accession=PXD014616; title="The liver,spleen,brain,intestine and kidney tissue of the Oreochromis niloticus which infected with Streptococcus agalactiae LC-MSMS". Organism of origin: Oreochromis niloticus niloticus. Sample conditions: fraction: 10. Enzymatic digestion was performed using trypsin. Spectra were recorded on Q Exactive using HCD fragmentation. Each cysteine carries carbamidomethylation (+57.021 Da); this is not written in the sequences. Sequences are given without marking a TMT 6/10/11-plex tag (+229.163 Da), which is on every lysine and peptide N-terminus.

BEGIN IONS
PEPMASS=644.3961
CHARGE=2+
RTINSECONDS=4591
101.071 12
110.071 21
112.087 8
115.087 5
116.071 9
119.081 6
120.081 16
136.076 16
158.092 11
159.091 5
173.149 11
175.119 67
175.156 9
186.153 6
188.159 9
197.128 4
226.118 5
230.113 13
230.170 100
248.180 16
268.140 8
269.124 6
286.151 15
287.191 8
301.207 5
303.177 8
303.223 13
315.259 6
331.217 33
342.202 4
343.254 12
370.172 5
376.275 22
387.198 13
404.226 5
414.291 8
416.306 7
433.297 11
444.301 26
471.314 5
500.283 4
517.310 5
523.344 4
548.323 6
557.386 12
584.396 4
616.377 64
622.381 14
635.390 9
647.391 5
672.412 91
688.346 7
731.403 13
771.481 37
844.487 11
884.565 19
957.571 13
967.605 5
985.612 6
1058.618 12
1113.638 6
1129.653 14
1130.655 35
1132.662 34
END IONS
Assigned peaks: tag ion (230.170), b4 (672.412), y1 (175.119), y5 (616.377), b5 (771.481), b1 (331.217), b2 (444.301), b6 (884.565), y2-NH3 (286.151), y6 (731.403), y8 (957.571), int(TQ) (230.113), y3-NH3 (387.198), a1 (303.223), b3 (557.386), immonium Q (101.071), y1-NH3 (158.092), y7 (844.487), parent-H2O++ (635.390), immonium R-NH3 (112.087), y2 (303.177), a2 (416.306), b7 (985.612), y3 (404.226), y4 (517.310), b7-H2O (967.605), int(LID) (342.202), y4-NH3 (500.283)
Best candidate: TLIDVLTQR
Confidence: 99%
Chemical formula: C54[13C]4H103N14[15N]O17 | Share of listed intensity explained: 62% | Bonds covered: 8 of 8 | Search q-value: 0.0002 | Residues the ladder does not order: none